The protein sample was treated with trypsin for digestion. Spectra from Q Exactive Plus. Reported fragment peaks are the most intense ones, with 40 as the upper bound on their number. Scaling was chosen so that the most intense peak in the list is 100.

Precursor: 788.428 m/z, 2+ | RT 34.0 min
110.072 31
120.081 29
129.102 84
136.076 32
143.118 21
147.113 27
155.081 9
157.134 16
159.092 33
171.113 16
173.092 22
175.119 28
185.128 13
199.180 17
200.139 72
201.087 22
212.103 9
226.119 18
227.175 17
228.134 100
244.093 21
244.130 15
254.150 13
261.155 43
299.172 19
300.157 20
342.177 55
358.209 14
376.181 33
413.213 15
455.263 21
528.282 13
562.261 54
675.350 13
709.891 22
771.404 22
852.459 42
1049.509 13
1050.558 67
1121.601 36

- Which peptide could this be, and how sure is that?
  NINIAPTPGALTHEK
Est. probability: 99%

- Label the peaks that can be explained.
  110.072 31 imm. H
120.081 29 n/a
129.102 84 y1-H2O
136.076 32 n/a
143.118 21 n/a
147.113 27 y1
155.081 9 n/a
157.134 16 n/a
159.092 33 n/a
171.113 16 n/a
173.092 22 n/a
175.119 28 n/a
185.128 13 n/a
199.180 17 n/a
200.139 72 a2
201.087 22 n/a
212.103 9 n/a
226.119 18 int. PGA
227.175 17 n/a
228.134 100 b2
244.093 21 n/a
244.130 15 n/a
254.150 13 n/a
261.155 43 n/a
299.172 19 int. NIA
300.157 20 n/a
342.177 55 b3
358.209 14 n/a
376.181 33 n/a
413.213 15 y3
455.263 21 b4
528.282 13 n/a
562.261 54 n/a
675.350 13 n/a
709.891 22 n/a
771.404 22 n/a
852.459 42 y8
1049.509 13 n/a
1050.558 67 y10
1121.601 36 y11